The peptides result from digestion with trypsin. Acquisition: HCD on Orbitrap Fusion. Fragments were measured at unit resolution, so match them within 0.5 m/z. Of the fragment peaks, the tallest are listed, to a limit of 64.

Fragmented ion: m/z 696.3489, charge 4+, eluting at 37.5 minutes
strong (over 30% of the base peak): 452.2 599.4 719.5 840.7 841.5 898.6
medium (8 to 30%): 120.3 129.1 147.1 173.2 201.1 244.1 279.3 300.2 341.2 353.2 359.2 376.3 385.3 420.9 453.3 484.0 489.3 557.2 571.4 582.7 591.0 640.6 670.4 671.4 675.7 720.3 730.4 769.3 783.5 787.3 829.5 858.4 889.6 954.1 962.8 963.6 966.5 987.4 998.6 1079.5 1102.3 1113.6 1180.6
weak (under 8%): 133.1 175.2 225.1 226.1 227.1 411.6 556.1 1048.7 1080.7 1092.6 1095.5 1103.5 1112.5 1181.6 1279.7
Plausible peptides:
1. HSQVFSTAEDN(+0.98)QSAVTIHVLQGERK - 75%
2. HSQVFSTAEDNQ(+0.98)SAVTIHVLQGERK - 20%
These differ only in where the modification sits.
Fragment matches, taking the likeliest candidate: y1-H2O (129.1) | y1 (147.1) | b2 (225.1) | b4++ (227.1) | b5++ (300.2) | b3 (353.2) | b4 (452.2) | b4 isotope (453.3) | y8++ (484.0) | y4 (489.3) | y10++ (591.0) | b5 or y16+++ (599.4) | y11++ (640.6) | y12++ (675.7) | y13++ (719.5) | y6 (730.4) | b7-H2O (769.3) | y14++ (783.5) | b7 (787.3) | y7 (829.5) | y15++ (840.7) | b8 (858.4) | y16-H2O++ (889.6) | y16++ (898.6) | y17-H2O++ (954.1) | y17++ (962.8) | y8 (966.5) | b9 (987.4) | y18++ (998.6) | y9 (1079.5) | y9 isotope (1080.7) | y20++ (1092.6) | b10 (1102.3) | b10 isotope (1103.5) | y10 (1180.6) | y10 isotope (1181.6)